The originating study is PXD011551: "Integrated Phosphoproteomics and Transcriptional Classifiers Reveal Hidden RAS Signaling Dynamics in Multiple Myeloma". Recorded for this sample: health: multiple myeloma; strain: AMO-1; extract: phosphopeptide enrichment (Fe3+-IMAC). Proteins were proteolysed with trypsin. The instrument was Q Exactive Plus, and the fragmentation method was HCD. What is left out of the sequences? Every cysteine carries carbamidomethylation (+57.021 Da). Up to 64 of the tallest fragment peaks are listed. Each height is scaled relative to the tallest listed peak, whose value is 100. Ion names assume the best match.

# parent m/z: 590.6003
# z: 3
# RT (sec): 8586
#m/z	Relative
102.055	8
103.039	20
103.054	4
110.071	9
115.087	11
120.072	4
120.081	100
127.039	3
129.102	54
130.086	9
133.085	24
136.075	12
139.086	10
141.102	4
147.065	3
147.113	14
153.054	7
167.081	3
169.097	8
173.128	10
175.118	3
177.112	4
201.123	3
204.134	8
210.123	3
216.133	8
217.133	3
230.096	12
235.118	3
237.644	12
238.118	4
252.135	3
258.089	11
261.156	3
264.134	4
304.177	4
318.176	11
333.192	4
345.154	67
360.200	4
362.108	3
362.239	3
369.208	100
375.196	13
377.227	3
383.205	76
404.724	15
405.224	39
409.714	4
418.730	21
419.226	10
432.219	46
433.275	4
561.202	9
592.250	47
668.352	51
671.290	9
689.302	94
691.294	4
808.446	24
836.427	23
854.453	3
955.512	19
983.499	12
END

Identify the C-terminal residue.
Lysine, i.e. K.

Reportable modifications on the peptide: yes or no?
Yes, the peptide has phosphorylation on S6.

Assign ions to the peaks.
120.081 (immonium F); 129.102 (y1-H2O+); 130.086 (y1-NH3+); 141.102 (PA-CO internal); 147.113 (y1+); 169.097 (PA internal); 204.134 (y2+); 230.096 (PC-CO internal); 258.089 (PC internal); 261.156 (y3+); 304.177 (b2+); 318.176 (y4+); 345.154 (y8++); 362.108 (PPS[+79.9663] internal); 375.196 (y5+); 377.227 (a3+); 383.205 (b7-H3PO4++); 405.224 (b3+); 432.219 (y6+); 592.250 (y7+); 668.352 (b6-H3PO4+); 689.302 (y8+); 983.499 (b9-H3PO4+)

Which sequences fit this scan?
RFTPPS[+79.9663]PAFPCGGGGGK, very strong

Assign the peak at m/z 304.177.
That peak, m/z 304.177, is b2+: the first 2 residues (RF), charge 1+.